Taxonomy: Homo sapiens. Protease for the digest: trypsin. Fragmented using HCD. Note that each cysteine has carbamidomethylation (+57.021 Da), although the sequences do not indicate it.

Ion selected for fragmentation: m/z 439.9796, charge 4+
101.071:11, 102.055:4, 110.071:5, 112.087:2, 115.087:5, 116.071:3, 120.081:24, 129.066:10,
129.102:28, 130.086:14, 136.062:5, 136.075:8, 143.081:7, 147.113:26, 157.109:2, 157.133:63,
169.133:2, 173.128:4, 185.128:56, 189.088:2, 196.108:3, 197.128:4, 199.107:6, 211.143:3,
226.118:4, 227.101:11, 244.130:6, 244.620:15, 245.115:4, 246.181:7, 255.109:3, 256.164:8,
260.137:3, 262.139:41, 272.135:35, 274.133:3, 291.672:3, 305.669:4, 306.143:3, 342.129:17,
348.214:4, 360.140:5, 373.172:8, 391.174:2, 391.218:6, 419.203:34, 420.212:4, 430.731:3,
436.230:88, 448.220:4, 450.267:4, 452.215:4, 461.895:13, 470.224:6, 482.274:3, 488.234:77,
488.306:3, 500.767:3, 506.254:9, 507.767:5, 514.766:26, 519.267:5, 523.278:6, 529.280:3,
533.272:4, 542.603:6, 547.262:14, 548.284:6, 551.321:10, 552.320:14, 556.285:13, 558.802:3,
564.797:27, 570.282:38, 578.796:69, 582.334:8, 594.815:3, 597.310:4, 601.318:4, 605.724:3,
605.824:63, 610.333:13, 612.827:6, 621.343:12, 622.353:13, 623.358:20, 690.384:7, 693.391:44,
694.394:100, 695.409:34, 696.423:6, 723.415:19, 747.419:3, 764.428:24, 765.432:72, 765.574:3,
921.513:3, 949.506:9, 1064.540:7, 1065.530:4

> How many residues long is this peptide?
It contains 14 residues.

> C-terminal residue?
K, that is, lysine.

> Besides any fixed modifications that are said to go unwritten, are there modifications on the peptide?
No modifications to list.

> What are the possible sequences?
RDFQPVREQIPEDK (confidence 99%)

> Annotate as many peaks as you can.
y1+ (147.11); y2+ (262.14); y4+ (488.23); y4++ (244.62); y5+ (601.32); y8++ (507.77); y10++ (605.82); b2+ (272.14); b3+ (419.20); b4+ (547.26); b4++ (274.13); b8++ (514.77); b9++ (578.80); y1-H2O+ (129.10); y1-NH3+ (130.09); y2-H2O+ (244.13); y2-NH3+ (245.12); y3-H2O+ (373.17); y4-H2O+ (470.22); y10-NH3++ (597.31); b2-NH3+ (255.11); b8-NH3++ (506.25); b9-NH3++ (570.28); a4+ (519.27); int PED (342.13); int PVRE (482.27); int PVREQ (610.33); int PVREQI (723.42); imm Q (101.07); imm E (102.06); imm R-NH3 (112.09); imm F (120.08)

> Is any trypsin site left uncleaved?
No cut occurred after R1 and R7, so the count is 2.

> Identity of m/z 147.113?
m/z 147.113 is identified as y1+, representing the last residue (K), charge 1+.

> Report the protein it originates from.
Plasma membrane calcium-transporting ATPase 3 (ATP2B3, Q16720), residues 556 to 569.